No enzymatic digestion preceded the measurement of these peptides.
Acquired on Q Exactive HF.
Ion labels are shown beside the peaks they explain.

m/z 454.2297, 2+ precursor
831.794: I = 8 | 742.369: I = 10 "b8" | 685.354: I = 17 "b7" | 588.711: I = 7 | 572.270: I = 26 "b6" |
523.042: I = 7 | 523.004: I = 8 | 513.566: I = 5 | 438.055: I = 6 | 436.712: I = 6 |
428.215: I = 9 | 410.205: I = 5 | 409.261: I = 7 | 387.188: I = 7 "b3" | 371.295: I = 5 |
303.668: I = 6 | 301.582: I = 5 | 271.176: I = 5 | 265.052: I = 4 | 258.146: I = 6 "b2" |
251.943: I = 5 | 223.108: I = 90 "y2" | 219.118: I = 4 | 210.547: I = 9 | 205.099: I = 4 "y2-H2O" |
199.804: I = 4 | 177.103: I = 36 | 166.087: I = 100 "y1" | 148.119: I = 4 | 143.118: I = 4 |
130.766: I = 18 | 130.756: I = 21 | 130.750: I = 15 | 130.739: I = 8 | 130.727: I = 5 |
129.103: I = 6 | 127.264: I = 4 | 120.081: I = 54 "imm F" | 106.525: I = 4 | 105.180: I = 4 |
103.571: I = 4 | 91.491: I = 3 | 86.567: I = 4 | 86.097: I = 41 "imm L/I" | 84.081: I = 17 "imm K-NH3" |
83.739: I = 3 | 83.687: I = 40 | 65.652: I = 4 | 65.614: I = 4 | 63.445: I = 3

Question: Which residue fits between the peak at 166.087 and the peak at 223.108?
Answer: The peaks are 57.021 apart, matching glycine (G) with residue mass 57.021.

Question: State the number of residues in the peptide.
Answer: 9 residues long.

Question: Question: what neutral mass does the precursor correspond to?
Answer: Computed: 906.445 Da. Method: (m/z − 1.00728) × 2.

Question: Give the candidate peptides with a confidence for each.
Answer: KEEGAGLGF (very high, 99%)

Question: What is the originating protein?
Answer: Pro-interleukin-16 (IL16, Q14005), residues 1118 to 1126.

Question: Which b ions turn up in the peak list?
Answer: b2, b3, b6, b7 and b8.